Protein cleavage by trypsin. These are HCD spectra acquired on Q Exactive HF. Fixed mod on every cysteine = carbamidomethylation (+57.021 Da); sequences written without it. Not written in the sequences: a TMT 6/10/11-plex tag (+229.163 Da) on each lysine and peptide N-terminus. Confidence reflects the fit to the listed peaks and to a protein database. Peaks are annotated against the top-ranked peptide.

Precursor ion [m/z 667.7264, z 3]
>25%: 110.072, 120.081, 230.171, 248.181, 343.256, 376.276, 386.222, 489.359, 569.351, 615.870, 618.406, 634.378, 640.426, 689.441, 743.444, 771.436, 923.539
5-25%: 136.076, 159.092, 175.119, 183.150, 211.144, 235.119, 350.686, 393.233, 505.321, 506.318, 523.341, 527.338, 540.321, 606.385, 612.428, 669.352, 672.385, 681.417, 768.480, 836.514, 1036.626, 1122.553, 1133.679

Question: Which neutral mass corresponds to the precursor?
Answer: Mass (neutral) 2000.157 Da, computed as (m/z − 1.00728) × 3.

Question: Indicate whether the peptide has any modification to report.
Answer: No.

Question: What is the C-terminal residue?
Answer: Lysine [K].

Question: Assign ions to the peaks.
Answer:
634.378: b3
615.870: y9^2+
771.436: b4
110.072: H immonium
376.276: y1
230.171: tag ion
923.539: y6
618.406: y3
120.081: F immonium
386.222: b4^2+
489.359: y2
743.444: a4
689.441: y4
1133.679: y8
506.318: b2
183.150: int(PI-28)
136.076: Y immonium
836.514: y5
211.144: int(PI)
393.233: b1
235.119: int(HP)
1036.626: y7
606.385: a3

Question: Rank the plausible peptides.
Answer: YLQHPPISFAELK
Confidence: firm

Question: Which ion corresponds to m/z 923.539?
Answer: m/z: 923.539 | Ion: y6 | Description: the last 6 residues (SFAELK), charge 1+

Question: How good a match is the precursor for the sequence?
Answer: Taking 667.7240 as the calculated m/z, the error equals +3.6 ppm.

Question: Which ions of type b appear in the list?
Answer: b1, b2, b3 and b4.

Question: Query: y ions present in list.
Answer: y1, y2, y3, y4, y5, y6, y7, y8 and y9.